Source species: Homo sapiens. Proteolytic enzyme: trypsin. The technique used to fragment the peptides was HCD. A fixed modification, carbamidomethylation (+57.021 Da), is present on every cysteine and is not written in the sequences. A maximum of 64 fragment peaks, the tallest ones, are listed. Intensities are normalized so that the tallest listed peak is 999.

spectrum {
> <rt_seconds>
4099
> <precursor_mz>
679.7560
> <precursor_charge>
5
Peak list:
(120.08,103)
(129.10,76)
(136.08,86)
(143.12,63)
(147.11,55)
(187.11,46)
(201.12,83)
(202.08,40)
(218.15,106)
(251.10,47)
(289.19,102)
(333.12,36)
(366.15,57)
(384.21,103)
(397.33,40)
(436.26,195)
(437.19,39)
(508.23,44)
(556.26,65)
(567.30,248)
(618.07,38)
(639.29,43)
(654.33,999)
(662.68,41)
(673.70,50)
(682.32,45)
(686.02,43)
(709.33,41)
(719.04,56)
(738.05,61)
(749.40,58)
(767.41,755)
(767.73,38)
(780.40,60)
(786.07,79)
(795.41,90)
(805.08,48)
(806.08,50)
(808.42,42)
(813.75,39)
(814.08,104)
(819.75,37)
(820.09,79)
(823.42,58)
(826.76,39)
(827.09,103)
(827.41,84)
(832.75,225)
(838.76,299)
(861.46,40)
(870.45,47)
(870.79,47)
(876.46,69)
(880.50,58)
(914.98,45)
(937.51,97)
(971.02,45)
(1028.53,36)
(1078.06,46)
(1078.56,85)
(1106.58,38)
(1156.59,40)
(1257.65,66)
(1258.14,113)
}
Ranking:
1. NSMYHNKHVFKDKVVLDVGSGTGILSMFAAK as its M+1 isotope (confidence 0.90)
PTMs: none; Monoisotopic mass: 3392.7373 Da; Intensity explained: 71%; Bonds covered: 17 of 30; Source protein: Protein arginine N-methyltransferase 8 (PRMT8, Q9NR22); Species: Homo sapiens; Residues whose order the peaks leave open: N1-S2, Y4-V9, F10-L16, S20-G21
Fragment assignments: y6 = 654.33; y7 = 767.41; b23^3 = 838.76; y5 = 567.30; y4 = 436.26; y2 = 218.15; imm. F = 120.08; y7^2 = 384.21; y3 = 289.19; y9 = 937.51; imm. Y = 136.08; y11-NH3 = 1078.56; y2-NH3 = 201.12; b22^3 M+1 = 820.09; b21^3 = 786.07; y1-H2O = 129.10; b24^3 = 876.46; b23^2 = 1257.65; b9^2 = 556.26; b19^3 = 738.05; y7-H2O = 749.40; y8 = 880.50; SMF internal = 366.15; b18^3 = 719.04; y1 = 147.11; b18^2 = 1078.06; b16^2 = 971.02; b17^3 = 686.02; b2 = 202.08; SMFA internal = 437.19; b19^2 = 1106.58; b22^3 = 819.75; b3 = 333.12; b17^2 = 1028.53